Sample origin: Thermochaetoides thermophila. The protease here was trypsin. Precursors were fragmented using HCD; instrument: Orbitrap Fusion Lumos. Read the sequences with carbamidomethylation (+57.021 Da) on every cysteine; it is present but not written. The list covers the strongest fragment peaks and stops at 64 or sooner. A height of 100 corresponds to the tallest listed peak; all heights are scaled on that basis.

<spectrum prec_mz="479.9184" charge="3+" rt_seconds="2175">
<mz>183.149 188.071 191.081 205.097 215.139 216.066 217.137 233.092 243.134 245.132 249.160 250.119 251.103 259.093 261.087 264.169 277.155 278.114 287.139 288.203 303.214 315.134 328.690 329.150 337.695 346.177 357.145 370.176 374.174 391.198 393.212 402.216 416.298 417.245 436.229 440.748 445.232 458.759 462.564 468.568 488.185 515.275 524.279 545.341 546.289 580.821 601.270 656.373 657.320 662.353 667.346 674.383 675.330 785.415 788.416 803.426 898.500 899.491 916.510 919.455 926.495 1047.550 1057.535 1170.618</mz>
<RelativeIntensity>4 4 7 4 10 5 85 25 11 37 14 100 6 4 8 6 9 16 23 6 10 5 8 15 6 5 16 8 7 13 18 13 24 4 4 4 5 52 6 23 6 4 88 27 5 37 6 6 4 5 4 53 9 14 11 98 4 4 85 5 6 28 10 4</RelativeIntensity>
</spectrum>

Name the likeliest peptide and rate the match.
NYLMLEEEIRK
Confidence: 0.99

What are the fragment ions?
303.214,y2+
416.298,y3+
545.341,y4+
674.383,y5+
337.695,y5++
803.426,y6+
402.216,y6++
916.510,y7+
458.759,y7++
1047.550,y8+
524.279,y8++
580.821,y9++
662.353,y10++
278.114,b2+
391.198,b3+
264.169,y4-H2O++
656.373,y5-H2O+
328.690,y5-H2O++
785.415,y6-H2O+
393.212,y6-H2O++
898.500,y7-H2O+
899.491,y7-NH3+
515.275,y8-H2O++
261.087,b2-NH3+
374.174,b3-NH3+
250.119,a2+
215.139,int LE-CO
217.137,int LM-CO
243.134,int LE
245.132,int LM
249.160,int YL-CO
259.093,int EE
277.155,int YL

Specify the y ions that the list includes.
y2, y3, y4, y5, y6, y7, y8, y9 and y10.

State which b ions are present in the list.
b2 and b3.